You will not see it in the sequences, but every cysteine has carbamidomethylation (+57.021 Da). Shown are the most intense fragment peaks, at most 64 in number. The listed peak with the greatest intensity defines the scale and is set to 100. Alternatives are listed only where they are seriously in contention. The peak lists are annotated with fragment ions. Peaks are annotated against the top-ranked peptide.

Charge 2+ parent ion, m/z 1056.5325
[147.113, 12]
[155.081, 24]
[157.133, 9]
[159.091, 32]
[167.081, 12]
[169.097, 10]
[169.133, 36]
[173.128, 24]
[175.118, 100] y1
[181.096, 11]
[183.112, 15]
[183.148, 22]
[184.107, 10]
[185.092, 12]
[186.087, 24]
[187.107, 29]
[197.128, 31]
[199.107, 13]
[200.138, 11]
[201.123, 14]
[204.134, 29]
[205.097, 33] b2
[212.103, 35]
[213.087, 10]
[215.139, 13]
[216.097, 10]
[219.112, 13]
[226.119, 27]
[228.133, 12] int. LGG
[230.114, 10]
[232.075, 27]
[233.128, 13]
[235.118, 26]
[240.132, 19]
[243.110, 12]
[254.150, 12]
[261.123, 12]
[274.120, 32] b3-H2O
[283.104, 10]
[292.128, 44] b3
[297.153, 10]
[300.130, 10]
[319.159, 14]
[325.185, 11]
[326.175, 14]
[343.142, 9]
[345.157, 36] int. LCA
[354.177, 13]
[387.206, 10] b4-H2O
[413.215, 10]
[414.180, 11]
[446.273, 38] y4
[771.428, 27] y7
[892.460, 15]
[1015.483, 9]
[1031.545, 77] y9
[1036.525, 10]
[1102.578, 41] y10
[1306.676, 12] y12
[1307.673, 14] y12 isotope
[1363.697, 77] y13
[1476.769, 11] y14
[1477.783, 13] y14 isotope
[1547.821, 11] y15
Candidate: FGSLCALGGFAPYPVESALR
P(correct): 99%
Alternative assignments: n/a
Mods: only the fixed ones
Chemical formula: C97H146N24O27S
Explained intensity: 43%
Bond coverage: 11 of 19
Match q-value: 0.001
Neutral mass: 2111.050 Da
Residues whose order the peaks leave open: F1-G2, L4-C5, G9-F10, P12-Y13, P14-E16, S17-L19

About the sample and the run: Proteins were proteolysed with trypsin. Setup: Q Exactive Plus, HCD.